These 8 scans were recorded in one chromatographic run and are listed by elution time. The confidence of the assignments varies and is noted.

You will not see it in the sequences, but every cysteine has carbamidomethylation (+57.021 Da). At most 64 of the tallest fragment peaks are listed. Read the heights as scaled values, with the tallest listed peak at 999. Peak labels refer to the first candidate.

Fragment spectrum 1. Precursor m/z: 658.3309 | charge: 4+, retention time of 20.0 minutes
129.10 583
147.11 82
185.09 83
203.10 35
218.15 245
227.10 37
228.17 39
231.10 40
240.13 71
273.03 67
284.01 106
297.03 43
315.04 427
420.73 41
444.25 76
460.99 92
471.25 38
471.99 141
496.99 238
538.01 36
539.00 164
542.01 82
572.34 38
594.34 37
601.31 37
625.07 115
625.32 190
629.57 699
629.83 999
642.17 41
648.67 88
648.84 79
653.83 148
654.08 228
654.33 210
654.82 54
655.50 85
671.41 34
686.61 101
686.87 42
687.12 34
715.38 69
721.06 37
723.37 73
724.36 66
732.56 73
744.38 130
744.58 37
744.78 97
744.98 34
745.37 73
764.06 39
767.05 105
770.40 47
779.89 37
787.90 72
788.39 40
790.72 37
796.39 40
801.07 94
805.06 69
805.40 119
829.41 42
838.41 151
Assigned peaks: 147.11 (y1 +K), 218.15 (y2 +A), 444.25 (y4 +PE), 572.34 (y5 +K), 594.34 (y10 2+), 723.37 (y12 2+ +EE), 787.90 (y13 2+ +E), 838.41 (y14 2+ +T), 629.57 (y21 4+), 805.06 (b20 3+), 129.10 (y1-H2O), 471.25 (y8-NH3 2+), 829.41 (y14-H2O 2+), 185.09 (a2), 653.83 (parent-H2O 4+), 654.08 (parent-NH3 4+), 629.83 (y21 4+ iso1), 654.33 (parent-NH3 4+ iso1), 805.40 (b20 3+ iso1)
Peptide call: DPEEKKEVTEEEKTKEEKPEAK [probable]
Precursor neutral mass: 2629.294 Da
Order not fixed by the main ion series: P2-V8, K13-E17, P19-E20

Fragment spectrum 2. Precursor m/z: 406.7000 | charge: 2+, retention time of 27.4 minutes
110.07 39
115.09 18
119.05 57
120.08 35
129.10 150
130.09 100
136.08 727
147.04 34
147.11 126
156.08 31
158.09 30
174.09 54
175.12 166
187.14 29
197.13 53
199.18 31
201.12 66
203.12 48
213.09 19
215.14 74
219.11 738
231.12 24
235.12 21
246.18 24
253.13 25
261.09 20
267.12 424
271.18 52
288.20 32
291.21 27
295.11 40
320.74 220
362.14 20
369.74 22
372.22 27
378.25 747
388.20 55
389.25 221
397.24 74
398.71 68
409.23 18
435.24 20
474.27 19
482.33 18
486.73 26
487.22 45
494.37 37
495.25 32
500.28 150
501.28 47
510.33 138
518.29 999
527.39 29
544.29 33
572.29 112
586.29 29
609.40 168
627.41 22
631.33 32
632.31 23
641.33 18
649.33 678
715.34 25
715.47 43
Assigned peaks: 175.12 (y1 +R), 288.20 (y2 +L), 389.25 (y3 +T), 518.29 (y4 +E), 649.33 (y5 +M), 295.11 (b2 +YM), 158.09 (y1-NH3), 271.18 (y2-NH3), 372.22 (y3-NH3), 500.28 (y4-H2O), 631.33 (y5-H2O), 632.31 (y5-NH3), 267.12 (a2), 187.14 (internal TL-CO), 197.13 (internal TL-H2O), 215.14 (internal TL), 261.09 (internal ME), 362.14 (internal MET), 136.08 (imm(Y))
Peptide call: YMETLR [probable]
Precursor neutral mass: 811.385 Da
Order not fixed by the main ion series: none

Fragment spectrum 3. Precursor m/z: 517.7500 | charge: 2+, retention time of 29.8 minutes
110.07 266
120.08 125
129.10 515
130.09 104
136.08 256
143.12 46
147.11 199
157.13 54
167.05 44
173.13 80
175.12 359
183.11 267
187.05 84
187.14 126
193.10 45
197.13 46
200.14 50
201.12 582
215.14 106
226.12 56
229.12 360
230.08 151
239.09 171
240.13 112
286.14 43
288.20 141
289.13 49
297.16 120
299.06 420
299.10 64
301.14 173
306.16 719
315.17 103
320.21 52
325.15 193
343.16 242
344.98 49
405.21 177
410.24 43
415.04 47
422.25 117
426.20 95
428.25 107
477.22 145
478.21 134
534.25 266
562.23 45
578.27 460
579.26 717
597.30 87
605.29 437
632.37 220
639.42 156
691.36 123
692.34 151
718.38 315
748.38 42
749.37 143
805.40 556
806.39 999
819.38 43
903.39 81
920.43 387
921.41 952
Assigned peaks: 175.12 (y1 +R), 306.16 (y2 +M), 478.21 (y4 +GN[Deamidated]), 579.26 (y5 +T), 692.34 (y6 +I), 749.37 (y7 +G), 806.39 (y8 +G), 921.41 (y9 +D), 229.12 (b2 +ID), 286.14 (b3 +G), 343.16 (b4 +G), 289.13 (y2-NH3), 562.23 (y5-NH3), 903.39 (y9-H2O), 325.15 (b4-H2O), 201.12 (a2), 315.17 (a4), 187.14 (internal IT-CO), 197.13 (internal IT-H2O), 215.14 (internal IT), 230.08 (internal DGG)
Peptide call: IDGGITGN[Deamidated]MR [secure]
Precursor neutral mass: 1033.485 Da
Order not fixed by the main ion series: G7-N8

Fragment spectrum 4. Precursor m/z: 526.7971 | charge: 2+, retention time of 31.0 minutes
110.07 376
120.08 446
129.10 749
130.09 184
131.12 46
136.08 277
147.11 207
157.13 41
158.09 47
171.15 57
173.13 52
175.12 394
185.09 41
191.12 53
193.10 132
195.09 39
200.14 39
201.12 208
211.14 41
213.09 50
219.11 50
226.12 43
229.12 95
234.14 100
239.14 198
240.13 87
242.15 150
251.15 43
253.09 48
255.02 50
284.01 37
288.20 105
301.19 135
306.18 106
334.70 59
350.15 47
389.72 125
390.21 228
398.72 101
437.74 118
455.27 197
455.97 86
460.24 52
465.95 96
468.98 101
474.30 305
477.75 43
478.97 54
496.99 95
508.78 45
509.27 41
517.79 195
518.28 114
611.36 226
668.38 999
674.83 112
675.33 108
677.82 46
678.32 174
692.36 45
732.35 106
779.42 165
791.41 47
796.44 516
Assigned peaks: 175.12 (y1 +R), 288.20 (y2 +I), 474.30 (y4 +SV), 611.36 (y5 +H), 306.18 (y5 2+), 668.38 (y6 +G), 334.70 (y6 2+), 796.44 (y7 +Q), 398.72 (y7 2+), 455.27 (y8 2+ +L), 158.09 (y1-NH3), 779.42 (y7-NH3), 389.72 (y7-H2O 2+), 390.21 (y7-NH3 2+), 239.14 (b2-H2O), 517.79 (parent-H2O 2+), 518.28 (parent-NH3 2+), 195.09 (internal GH), 242.15 (internal LQ), 110.07 (imm(H))
Peptide call: [Acetyl]-TLQGHSVIR [secure]
Precursor neutral mass: 1051.580 Da
Order not fixed by the main ion series: S6-V7

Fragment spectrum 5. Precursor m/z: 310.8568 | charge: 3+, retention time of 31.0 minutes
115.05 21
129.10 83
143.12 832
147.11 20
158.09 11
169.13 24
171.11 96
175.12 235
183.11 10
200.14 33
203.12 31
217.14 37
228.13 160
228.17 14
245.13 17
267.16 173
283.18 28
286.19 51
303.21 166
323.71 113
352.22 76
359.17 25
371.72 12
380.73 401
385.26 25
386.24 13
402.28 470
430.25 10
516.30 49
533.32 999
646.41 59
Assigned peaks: 175.12 (y1 +R), 303.21 (y2 +K), 402.28 (y3 +V), 533.32 (y4 +M), 267.16 (y4 2+), 646.41 (y5 +I), 323.71 (y5 2+), 352.22 (y6 2+ +G), 380.73 (y7 2+ +G), 171.11 (b2 +GL), 228.13 (b3 +G), 158.09 (y1-NH3), 286.19 (y2-NH3), 385.26 (y3-NH3), 516.30 (y4-NH3), 143.12 (a2), 200.14 (a3), 115.05 (internal GG), 217.14 (internal IM-CO), 245.13 (internal IM), 359.17 (internal GGIM)
Peptide call: GLGGIMVKR [secure]
Precursor neutral mass: 929.549 Da
Order not fixed by the main ion series: G1-L2

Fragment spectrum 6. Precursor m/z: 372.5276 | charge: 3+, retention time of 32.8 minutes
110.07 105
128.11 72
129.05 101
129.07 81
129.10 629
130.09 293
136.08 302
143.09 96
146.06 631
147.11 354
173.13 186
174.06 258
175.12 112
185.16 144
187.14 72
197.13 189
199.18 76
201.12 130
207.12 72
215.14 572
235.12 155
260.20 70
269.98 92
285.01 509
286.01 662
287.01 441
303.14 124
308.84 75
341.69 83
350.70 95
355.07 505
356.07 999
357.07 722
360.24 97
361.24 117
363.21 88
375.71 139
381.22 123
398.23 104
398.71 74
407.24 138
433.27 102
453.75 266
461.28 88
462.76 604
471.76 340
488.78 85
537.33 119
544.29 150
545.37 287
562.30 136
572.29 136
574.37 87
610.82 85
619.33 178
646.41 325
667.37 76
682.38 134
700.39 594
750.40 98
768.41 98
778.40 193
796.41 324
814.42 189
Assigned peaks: 147.11 (y1 +K), 381.22 (y3 +PH), 537.33 (y4 +R), 700.39 (y5 +Y), 350.70 (y5 2+), 407.24 (y6 2+ +I), 471.76 (y7 2+ +E), 174.06 (b1 +[Acetyl]-M), 129.10 (y1-H2O), 130.09 (y1-NH3), 363.21 (y3-H2O), 462.76 (y7-H2O 2+), 146.06 (a1), 110.07 (imm(H)), 136.08 (imm(Y))
Peptide call: [Acetyl]-MEIYRPHK [secure]
Precursor neutral mass: 1114.561 Da
Order not fixed by the main ion series: P6-H7

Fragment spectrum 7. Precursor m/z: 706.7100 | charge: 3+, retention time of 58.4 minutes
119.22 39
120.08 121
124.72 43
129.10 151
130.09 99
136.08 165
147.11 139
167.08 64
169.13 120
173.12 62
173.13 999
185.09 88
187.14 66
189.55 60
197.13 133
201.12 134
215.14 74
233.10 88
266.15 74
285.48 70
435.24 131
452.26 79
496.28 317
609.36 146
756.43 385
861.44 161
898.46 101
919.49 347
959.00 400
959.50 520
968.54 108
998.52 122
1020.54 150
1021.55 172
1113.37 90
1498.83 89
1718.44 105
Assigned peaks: 147.11 (y1 +K), 496.28 (y4 +YSV), 609.36 (y5 +I), 756.43 (y6 +F), 919.49 (y7 +Y), 1020.54 (y8 +T), 959.00 (y16 2+), 201.12 (b2 +SI), 129.10 (y1-H2O), 130.09 (y1-NH3), 173.13 (a2), 169.13 (internal PV-CO), 187.14 (internal TL-CO), 197.13 (internal PV), 215.14 (internal TL), 120.08 (imm(F)), 136.08 (imm(Y)), 959.50 (y16 2+ iso1), 1021.55 (y8 iso1)
Peptide call: SIPVNEKDTLTYFIYSVK at M+1 [uncertain] / SIPVN[Deamidated]EKDTLTYFIYSVK [uncertain]
Deamidation and a 13C precursor both add about 1 Da.
Precursor neutral mass: 2117.108 Da (M+1 peak)

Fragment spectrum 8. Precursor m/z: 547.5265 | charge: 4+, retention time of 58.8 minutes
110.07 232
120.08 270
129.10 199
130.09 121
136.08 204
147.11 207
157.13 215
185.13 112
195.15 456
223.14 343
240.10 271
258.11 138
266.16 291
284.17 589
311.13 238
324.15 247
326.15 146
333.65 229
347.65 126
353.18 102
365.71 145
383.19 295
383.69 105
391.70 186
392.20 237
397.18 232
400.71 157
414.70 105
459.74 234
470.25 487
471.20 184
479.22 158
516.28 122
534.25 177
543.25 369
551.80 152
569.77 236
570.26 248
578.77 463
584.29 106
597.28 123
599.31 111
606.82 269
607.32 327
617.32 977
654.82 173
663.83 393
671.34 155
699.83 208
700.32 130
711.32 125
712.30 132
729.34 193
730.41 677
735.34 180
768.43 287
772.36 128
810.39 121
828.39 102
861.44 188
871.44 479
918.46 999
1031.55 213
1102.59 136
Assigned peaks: 147.11 (y1 +K), 284.17 (y2 +H), 470.25 (y3 +W), 617.32 (y4 +F), 730.41 (y5 +L), 365.71 (y5 2+), 861.44 (y6 +M), 918.46 (y7 +G), 459.74 (y7 2+), 1031.55 (y8 +L), 516.28 (y8 2+), 1102.59 (y9 +A), 551.80 (y9 2+), 729.34 (b6), 414.70 (b7 2+ +V), 479.22 (b8 2+ +E), 543.25 (b9 2+ +Q), 578.77 (b10 2+ +A), 663.83 (b12 2+ +LG), 129.10 (y1-H2O), 130.09 (y1-NH3), 266.16 (y2-H2O), 599.31 (y4-H2O), 607.32 (y10-NH3 2+), 671.34 (y11-H2O 2+), 597.28 (b5-H2O), 711.32 (b6-H2O), 712.30 (b6-NH3), 810.39 (b7-H2O), 534.25 (b9-H2O 2+), 569.77 (b10-H2O 2+), 570.26 (b10-NH3 2+), 654.82 (b12-H2O 2+), 157.13 (internal AL-CO), 185.13 (internal AL), 240.10 (internal EQ-H2O), 258.11 (internal EQ), 324.15 (internal WH), 110.07 (imm(H)), 120.08 (imm(F)), 136.08 (imm(Y))
Peptide call: EKHGYNVEQALGMLFWHK [secure]
Precursor neutral mass: 2186.077 Da
Order not fixed by the main ion series: E1-N6

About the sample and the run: The biological material was derived from Homo sapiens. Digest: trypsin. Fragmented by HCD.